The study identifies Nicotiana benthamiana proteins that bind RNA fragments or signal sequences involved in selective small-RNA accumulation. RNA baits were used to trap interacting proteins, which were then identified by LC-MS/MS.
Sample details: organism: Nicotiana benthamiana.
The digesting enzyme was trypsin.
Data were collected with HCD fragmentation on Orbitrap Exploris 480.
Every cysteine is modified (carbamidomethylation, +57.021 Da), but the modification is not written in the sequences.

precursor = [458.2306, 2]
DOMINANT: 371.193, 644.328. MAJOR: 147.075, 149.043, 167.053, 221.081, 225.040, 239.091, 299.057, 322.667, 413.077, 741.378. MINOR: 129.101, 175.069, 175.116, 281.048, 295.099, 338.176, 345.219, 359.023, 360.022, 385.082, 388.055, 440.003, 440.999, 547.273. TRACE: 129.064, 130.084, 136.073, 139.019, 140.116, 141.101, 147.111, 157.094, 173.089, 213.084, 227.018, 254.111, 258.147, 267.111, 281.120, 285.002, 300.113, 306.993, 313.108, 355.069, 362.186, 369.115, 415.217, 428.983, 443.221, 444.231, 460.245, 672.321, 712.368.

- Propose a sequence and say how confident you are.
  SSPPSDGIR
Estimated probability: 0.99

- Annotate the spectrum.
  a2 (147.075), b2 (175.069), y1 (175.116), b3-H2O (254.111), internal PSD (300.113), y6++ (322.667), y3 (345.219), y7-H2O++ (362.186), y7++ (371.193), y4-NH3 (443.221), y4 (460.245), y5 (547.273), y6 (644.328), y7 (741.378)

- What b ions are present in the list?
  b2.

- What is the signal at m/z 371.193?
  The annotation at m/z 371.193 is y7++, which stands for the last 7 residues (PPSDGIR), charge 2+.

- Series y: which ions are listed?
  y1, y3, y4, y5, y6 and y7.

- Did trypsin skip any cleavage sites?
  Zero.